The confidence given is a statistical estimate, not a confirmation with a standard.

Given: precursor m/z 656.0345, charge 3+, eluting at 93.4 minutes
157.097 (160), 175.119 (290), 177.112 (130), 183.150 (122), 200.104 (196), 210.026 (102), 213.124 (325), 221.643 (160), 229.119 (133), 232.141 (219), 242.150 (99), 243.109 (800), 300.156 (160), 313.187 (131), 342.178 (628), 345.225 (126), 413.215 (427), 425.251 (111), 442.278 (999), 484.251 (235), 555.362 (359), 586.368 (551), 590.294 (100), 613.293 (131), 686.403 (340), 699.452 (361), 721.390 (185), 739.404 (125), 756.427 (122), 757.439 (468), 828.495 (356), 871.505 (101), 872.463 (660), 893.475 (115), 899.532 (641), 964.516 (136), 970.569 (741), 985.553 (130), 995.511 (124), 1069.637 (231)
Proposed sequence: EPLQTGIK(+43.01)AIDAMIPIGR
Confidence: probable, 90%
Modified residues: carbamylation on K8
Formula: C86H148N24O26S
Calculated mass: 1965.0717 Da
Matched intensity: 40%
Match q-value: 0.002
Protein's organism: Candidatus Nitrospira
Neutral mass: 1965.082 Da
What each peak is:
442.278  y4
872.463  y8
757.439  y7
555.362  y5
686.403  y6
175.119  y1
232.141  y2
721.390  b7-H2O
221.643  y4^2+
300.156  AID internal
964.516  b9-NH3
985.553  y9
345.225  y3
739.404  b7
893.475  b8-NH3
425.251  y4-NH3

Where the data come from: Taxonomy: Candidatus Nitrospira inopinata. Cells lysed in urea/thiourea, reduced with DTT, alkylated with iodoacetamide, trypsin digested, desalted on C18 ZipTips; nanoLC-MS on Q Exactive HF, Orbitrap MS 350-1550 m/z at 120,000 resolution. Digestion enzyme: trypsin. Spectra from Q Exactive HF, fragmentation method HCD.